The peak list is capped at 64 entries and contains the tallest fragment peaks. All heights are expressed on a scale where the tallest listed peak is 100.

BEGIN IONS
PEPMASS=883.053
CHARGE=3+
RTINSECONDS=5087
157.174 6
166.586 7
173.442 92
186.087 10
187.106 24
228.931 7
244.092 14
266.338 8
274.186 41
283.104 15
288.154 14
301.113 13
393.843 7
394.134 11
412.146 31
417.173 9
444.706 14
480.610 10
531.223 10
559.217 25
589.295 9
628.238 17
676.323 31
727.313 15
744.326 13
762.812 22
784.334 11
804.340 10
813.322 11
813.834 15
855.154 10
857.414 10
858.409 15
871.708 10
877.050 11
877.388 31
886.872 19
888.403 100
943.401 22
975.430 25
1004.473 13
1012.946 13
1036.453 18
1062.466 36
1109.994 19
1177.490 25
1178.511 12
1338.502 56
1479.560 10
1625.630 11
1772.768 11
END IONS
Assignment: QDGQFSVLFTK(+58.01)C(+58.01)DSSPDSAEDVR
Match confidence: 75%
Precursor neutral mass: 2646.137 Da
Peak annotations:
  888.403 y8
  1338.502 y12
  274.186 y2
  1062.466 y10
  877.388 precursor-NH3^3
  676.323 y6
  412.146 b4-NH3
  559.217 b5-NH3
  1177.490 y11
  975.430 y9
  187.106 int(SV)
  943.401 y16^2
  762.812 y13^2
  886.872 y15^2
  1109.994 y19^2
  1036.453 y18^2
  283.104 b3-H2O
  727.313 b12-NH3^2
  858.409 b8-NH3
  288.154 int(TK(+58.01))
  444.706 y8^2
  244.092 b2
  1004.473 b9-H2O
  301.113 b3
  744.326 b7-H2O
  784.334 b13-H2O^2
  1625.630 y14
  813.322 y14^2
  877.050 precursor-H2O^3
  857.414 b8-H2O
  186.087 int(GQ)
  589.295 y5

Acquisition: Sample species: Homo sapiens. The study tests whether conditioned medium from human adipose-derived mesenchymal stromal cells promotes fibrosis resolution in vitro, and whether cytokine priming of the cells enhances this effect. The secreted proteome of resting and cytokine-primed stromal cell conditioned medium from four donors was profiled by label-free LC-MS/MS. The sample: strain: adipose-derived mesenchymal stromal cells; material: conditioned medium; treatment: none (resting); extract: proteins retained on 3 kDa filter. The proteins had been digested by trypsin. Acquisition instrument: Orbitrap Fusion.